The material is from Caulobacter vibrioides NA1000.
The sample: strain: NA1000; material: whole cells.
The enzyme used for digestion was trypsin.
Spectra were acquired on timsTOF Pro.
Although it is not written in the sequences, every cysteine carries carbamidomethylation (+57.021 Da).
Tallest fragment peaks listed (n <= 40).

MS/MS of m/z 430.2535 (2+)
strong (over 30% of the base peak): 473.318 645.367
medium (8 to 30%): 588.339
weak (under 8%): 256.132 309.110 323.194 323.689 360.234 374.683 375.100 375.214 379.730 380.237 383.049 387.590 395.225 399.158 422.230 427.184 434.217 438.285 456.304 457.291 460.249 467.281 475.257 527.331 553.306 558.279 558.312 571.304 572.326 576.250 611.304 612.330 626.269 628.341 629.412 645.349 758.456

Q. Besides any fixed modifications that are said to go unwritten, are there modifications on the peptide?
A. No.

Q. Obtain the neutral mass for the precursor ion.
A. 858.492 Da, from (m/z − 1.00728) × 2.

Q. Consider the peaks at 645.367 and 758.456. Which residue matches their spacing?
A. That is a gap of 113.089, so it matches leucine or isoleucine (L/I) (residue mass 113.084).

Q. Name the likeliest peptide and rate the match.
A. TIGDLGKR
Reliability: 99%

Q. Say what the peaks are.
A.
  360.23 y3 +GKR
  473.32 y4 +L
  588.34 y5 +D
  645.37 y6 +G
  323.19 y6^2+
  758.46 y7 +I
  379.73 y7^2+
  628.34 y6-NH3

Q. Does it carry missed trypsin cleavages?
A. 1 altogether: after K7.

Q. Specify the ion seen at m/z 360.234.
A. Ion y3 is the peak at m/z 360.234: the last 3 residues (GKR), charge 1+.

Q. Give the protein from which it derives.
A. Dihydrolipoyllysine-residue succinyltransferase component of 2-oxoglutarate dehydrogenase complex (sucB, A0A0H3C529), residues 295 to 302.

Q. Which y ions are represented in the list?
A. y3, y4, y5, y6 and y7.